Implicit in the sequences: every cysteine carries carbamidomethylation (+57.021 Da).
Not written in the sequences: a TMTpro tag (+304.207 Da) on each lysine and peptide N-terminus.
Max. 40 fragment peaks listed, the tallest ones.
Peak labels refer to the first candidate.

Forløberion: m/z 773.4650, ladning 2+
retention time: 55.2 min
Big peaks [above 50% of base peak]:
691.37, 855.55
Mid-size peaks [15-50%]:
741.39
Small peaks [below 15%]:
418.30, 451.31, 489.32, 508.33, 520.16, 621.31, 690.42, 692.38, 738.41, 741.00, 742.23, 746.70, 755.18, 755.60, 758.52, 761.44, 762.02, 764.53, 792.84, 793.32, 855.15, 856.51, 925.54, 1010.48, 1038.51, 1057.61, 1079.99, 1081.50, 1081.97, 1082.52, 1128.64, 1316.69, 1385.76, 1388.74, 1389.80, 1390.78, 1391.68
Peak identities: 451.31 = y1 +K, 508.33 = y2 +G, 621.31 = y3 +L, 758.52 = y4 +H, 855.55 = y5 +P, 1057.61 = y7 +SD, 1128.64 = y8 +A, 418.30 = b1 +I, 489.32 = b2 +A, 691.37 = b4 +SD, 925.54 = b6 +PH, 1038.51 = b7 +L, 741.39 = y4-NH3, 764.53 = p-H2O++, 692.38 = b4 M+1, 742.23 = y4-NH3 M+1, 856.51 = y5 M+1
Interpretation: IASDPHLGK
Posterior probability: 99%
Mods: only the fixed ones | Formula: C57[13C]14H118N14[15N]4O19 | Calculated monoisotopic mass: 1544.9172 Da | Precursor error: -1.1 ppm | Bonds covered: 7 of 8 | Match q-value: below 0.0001 | Source protein: Elongation factor G (fusA, A0A291QDD4) | Protein's organism: Streptomyces formicae | Precursor neutral mass: 1544.915 Da

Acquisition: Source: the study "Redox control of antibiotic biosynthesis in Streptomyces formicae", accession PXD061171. Taxonomy: Streptomyces formicae. Sample details: material: whole-cell biomass; medium: SFM agar; time: 5 days growth. The proteins were cleaved with trypsin. Fragment spectra were generated by CID and measured on Orbitrap Eclipse. Fragment masses are of low resolution, good to about 0.5 m/z.